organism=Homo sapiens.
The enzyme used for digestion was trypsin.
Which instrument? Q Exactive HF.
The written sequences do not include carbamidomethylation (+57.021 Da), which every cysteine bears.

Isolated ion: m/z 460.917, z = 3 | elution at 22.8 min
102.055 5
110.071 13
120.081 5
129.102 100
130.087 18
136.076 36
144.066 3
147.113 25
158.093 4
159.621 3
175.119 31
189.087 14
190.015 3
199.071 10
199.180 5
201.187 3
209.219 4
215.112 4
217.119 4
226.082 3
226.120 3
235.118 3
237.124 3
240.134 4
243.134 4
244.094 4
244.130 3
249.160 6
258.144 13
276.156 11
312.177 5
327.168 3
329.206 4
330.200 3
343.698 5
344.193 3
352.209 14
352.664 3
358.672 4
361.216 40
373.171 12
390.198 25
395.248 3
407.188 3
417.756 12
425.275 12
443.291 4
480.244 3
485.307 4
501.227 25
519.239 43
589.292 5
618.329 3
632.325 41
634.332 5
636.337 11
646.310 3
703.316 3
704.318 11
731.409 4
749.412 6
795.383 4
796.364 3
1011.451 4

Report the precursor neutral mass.
1379.729 Da, i.e. (m/z − 1.00728) × 3.

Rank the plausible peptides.
LKKDTYIENEK, probability 0.99

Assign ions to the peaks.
{"102.055": "imm. E", "129.102": "y(1)-H2O", "130.087": "y(1)-NH3", "136.076": "imm. Y", "147.113": "y(1)", "226.082": "EN-H2O internal", "243.134": "IE internal", "244.094": "EN internal", "244.130": "KD internal", "258.144": "y(2)-H2O", "276.156": "y(2)", "373.171": "y(3)-NH3", "390.198": "y(3)", "485.307": "b(4)", "501.227": "y(4)-H2O", "519.239": "y(4)", "632.325": "y(5)", "634.332": "y(10)++", "731.409": "b(6)-H2O", "749.412": "b(6)", "795.383": "y(6)", "1011.451": "y(8)"}

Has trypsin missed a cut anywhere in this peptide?
Yes, 2; the enzyme did not cut after K2 and K3.

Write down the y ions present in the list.
y1, y2, y3, y4, y5, y6, y8 and y10.

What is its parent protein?
Dolichyl-diphosphooligosaccharide--protein glycosyltransferase subunit 1 (RPN1, P04843), residues 577 to 587.

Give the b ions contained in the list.
b4 and b6.